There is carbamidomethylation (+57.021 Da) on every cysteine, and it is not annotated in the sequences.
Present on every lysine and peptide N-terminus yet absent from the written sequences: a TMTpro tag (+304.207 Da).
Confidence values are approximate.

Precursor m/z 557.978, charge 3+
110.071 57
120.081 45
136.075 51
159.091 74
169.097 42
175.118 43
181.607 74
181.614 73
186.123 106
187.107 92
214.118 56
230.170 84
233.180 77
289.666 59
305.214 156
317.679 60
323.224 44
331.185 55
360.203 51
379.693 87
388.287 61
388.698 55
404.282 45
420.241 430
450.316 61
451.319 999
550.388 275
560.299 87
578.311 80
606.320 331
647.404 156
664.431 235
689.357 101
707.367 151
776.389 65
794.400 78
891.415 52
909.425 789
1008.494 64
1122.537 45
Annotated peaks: {"451.319": "y1 +K", "550.388": "y2 +V", "664.431": "y3 +N", "420.241": "b1 +D", "606.320": "b2 +W", "707.367": "b3 +T", "794.400": "b4 +S", "909.425": "b5 +D", "1008.494": "b6 +V", "1122.537": "b7 +N", "647.404": "y3-NH3", "689.357": "b3-H2O", "776.389": "b4-H2O", "891.415": "b5-H2O", "186.123": "int(VN-CO)", "214.118": "int(VN)", "159.091": "imm(W)", "305.214": "tag ion"}
Best match: DWTSDVNVK
Reliability: secure, 99%
Close rivals: nothing close
PTMs: only the fixed ones | Intensity explained: 75% | Bond coverage: 8 of 8 | Species: Homo sapiens | Precursor neutral mass: 1670.912 Da | Residues whose order the peaks leave open: none

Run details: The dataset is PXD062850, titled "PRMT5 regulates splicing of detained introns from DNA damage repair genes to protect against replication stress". Sample origin: Homo sapiens. The sample: material: Merkel cell carcinoma cells. The peptides come from proteins digested with trypsin. Which instrument and fragmentation? Orbitrap Eclipse and HCD.